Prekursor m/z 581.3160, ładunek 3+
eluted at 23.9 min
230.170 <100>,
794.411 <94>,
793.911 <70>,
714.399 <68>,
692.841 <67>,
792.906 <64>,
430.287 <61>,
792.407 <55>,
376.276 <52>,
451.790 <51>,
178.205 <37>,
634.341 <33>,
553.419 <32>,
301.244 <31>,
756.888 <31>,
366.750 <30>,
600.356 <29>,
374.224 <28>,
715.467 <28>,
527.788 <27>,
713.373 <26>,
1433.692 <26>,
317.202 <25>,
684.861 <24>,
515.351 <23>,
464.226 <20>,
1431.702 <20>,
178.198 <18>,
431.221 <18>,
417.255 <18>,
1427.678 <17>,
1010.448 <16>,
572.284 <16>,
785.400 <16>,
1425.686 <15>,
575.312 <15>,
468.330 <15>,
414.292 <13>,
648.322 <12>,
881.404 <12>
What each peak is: 376.276: y1; 366.750: y4^2; 684.861: y9^2; 713.373: y10^2; 317.202: b1; 374.224: b2; 634.341: b4; 881.404: b6; 1010.448: b7; 515.351: y2-NH3; 715.467: y4-NH3; 575.312: parent-H2O^3; 230.170: intact tag
Best match: (+229.16)-SGPYC(+57.02)SESIRK(+229.16)
Confidence: firm, 99%
Modified residues: a TMT 6/10/11-plex tag on the N-terminus, carbamidomethylation on C5 and a TMT 6/10/11-plex tag on K11
Theoretical neutral mass: 1740.9234 Da
Mass error: +1.6 ppm
Backbone bonds with an ion: 6 of 10
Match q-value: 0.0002
Protein match: Lysosomal Pro-X carboxypeptidase (Prcp, Q7TMR0)
Position in protein: 227-237
Organism: Mus musculus

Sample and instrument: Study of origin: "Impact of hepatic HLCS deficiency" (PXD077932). Sample species: Mus musculus. Conditions of this sample: run type: fraction series; material: liver; genotype: Hlcs floxed; time: 24 h fasted; tmt mix: eGFP-injected control and iCre-injected Hlcs liver knockout; fraction: 2. Digestion enzyme: trypsin. Instrument = Orbitrap Fusion Lumos; fragmentation = HCD.